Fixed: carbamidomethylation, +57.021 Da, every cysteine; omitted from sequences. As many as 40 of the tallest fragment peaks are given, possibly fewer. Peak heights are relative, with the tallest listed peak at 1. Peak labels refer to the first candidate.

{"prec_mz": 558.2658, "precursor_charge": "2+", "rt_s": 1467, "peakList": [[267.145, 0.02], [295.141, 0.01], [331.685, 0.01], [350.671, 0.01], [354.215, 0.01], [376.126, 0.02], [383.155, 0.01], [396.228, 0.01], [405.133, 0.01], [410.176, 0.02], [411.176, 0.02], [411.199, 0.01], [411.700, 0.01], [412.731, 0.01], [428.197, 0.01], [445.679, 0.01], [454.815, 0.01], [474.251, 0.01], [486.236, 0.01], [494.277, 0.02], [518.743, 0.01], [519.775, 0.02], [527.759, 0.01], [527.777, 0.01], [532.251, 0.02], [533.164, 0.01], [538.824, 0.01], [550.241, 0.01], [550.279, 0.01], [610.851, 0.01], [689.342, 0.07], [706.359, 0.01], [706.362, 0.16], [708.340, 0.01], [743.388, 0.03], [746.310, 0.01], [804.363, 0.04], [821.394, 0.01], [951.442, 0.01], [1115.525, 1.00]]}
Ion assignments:
mz,ion
1115.525,prec
706.362,y5
689.342,y5-NH3
804.363,y6-NH3
267.145,a2
494.277,y3
532.251,internal PDRY
410.176,b3
295.141,b2
951.442,y7-NH3
821.394,y6
411.700,y6²⁺ iso1
411.199,y6²⁺
Candidate: FFDPDRYR, probability 0.90
PTMs: none
Theoretical neutral mass: 1114.5196 Da
Mass error: -2.3 ppm
Share of listed intensity explained: 80%
Backbone bonds with an ion: 3 of 7
Source protein: Proline iminopeptidase (CCNA_01567, A0A0H3C8E6)
Protein positions: 70-77
Taxon: Caulobacter vibrioides
Measured neutral mass: 1114.517 Da
Residues whose order the peaks leave open: P4-D5, R6-R8

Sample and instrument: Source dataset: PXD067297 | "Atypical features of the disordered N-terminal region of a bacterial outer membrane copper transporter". Species sampled: Caulobacter vibrioides NA1000. Sample details: strain: NA1000; medium: PYE. Peptides were generated by digestion with trypsin. Acquisition instrument: timsTOF Pro.